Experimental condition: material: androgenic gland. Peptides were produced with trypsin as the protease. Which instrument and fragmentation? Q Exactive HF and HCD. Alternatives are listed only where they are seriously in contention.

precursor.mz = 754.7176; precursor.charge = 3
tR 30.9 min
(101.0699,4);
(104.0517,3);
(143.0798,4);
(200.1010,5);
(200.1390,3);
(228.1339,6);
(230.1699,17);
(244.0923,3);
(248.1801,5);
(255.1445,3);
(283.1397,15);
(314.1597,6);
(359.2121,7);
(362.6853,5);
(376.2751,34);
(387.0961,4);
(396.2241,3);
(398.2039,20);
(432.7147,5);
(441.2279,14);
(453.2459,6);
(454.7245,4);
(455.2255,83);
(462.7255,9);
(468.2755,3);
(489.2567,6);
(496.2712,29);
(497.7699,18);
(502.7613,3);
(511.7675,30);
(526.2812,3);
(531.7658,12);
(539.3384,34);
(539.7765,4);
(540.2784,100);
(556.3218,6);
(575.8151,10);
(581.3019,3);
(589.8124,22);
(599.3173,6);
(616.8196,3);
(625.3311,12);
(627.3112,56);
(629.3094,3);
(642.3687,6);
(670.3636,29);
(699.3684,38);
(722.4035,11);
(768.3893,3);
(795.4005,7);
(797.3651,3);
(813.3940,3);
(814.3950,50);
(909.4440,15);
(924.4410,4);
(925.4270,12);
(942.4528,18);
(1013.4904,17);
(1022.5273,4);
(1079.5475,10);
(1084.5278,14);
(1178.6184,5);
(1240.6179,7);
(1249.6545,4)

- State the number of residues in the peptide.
  16 residues.

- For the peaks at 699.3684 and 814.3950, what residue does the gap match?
  The match is asparagine (N) with deamidation: gap 115.0266, residue mass 115.0269.

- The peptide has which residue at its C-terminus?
  The residue is lysine (K).

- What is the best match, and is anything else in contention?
  [+229.1629]-EHMPANIGVAAQN[+0.9840]C[+57.0215]YK[+229.1629]
ID confidence: secure
Runners-up: none close

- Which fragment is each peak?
  - 101.0699: Imm-Q
- 104.0517: Imm-M
- 143.0798: internal-AA
- 200.1010: internal-AQ
- 200.1390: internal-NI-CO
- 228.1339: internal-NI
- 230.1699: cleaved tag
- 244.0923: internal-QN[+0.9840]
- 283.1397: internal-PAN
- 314.1597: b3++
- 359.2121: b1
- 362.6853: b4++
- 376.2751: y1
- 396.2241: internal-PANI
- 398.2039: b5++
- 453.2459: internal-PANIG
- 455.2255: b6++
- 468.2755: a2
- 496.2712: b2
- 502.7613: b7-H2O++
- 511.7675: b7++
- 531.7658: b8-NH3++
- 539.3384: y2
- 540.2784: b8++
- 581.3019: b9-NH3++
- 589.8124: b9++
- 599.3173: a3
- 616.8196: b10-NH3++
- 625.3311: b10++
- 627.3112: b3
- 699.3684: y3
- 795.4005: b5
- 797.3651: y4-NH3
- 814.3950: y4
- 909.4440: b6
- 925.4270: y5-NH3
- 942.4528: y5
- 1013.4904: y6
- 1022.5273: b7
- 1079.5475: b8
- 1084.5278: y7
- 1178.6184: b9
- 1240.6179: y9
- 1249.6545: b10

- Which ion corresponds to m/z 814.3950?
  Peak at m/z 814.3950, assigned y4: the last 4 residues (NCYK), charge 1+.